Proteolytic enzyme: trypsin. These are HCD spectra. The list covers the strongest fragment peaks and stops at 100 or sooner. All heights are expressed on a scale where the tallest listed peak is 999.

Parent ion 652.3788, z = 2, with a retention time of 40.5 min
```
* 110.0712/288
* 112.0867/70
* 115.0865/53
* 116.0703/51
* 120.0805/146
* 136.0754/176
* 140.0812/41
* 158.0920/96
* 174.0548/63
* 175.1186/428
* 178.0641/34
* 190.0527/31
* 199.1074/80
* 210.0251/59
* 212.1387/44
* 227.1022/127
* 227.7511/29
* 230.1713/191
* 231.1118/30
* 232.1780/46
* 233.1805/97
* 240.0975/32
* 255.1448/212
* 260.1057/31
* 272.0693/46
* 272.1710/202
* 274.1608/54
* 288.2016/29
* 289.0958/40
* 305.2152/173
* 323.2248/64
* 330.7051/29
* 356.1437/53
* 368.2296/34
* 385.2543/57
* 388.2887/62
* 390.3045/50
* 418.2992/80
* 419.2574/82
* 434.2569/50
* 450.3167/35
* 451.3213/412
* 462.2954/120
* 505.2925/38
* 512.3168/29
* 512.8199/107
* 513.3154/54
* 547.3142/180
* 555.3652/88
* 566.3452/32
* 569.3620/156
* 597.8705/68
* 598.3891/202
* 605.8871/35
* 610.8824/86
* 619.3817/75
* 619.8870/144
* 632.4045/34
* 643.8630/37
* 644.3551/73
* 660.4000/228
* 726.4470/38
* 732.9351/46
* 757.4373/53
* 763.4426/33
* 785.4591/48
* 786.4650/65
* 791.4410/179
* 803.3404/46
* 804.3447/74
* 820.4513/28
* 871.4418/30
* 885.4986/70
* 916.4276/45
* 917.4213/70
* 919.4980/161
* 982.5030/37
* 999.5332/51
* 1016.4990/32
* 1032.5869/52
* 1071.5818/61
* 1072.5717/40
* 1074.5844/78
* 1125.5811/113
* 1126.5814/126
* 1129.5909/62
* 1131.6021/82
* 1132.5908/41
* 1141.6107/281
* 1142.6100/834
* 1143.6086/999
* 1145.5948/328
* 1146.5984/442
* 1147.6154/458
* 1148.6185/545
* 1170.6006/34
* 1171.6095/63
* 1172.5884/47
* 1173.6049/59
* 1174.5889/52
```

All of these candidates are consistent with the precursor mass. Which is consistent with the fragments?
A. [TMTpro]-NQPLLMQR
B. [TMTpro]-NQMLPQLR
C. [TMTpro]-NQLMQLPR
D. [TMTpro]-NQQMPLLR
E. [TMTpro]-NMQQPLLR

Answer: C

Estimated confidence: confident
Matched peaks:
- 175.1186: y(1)
- 660.4000: b(3)
- 255.1448: y(2)-NH3
- 272.1710: y(2)
- 547.3142: b(2)
- 791.4410: b(4)
- 305.2152: intact tag
- 919.4980: b(5)
- 158.0920: y(1)-NH3
- 419.2574: b(1)
- 644.3551: y(5)
- 885.4986: y(7)
- 112.0867: immonium R-NH3
- 385.2543: y(3)
- 513.3154: y(4)
- 757.4373: y(6)
- 1032.5869: b(6)
- 643.8630: precursor-NH3++
- 632.4045: a(3)
- 368.2296: y(3)-NH3
- 763.4426: a(4)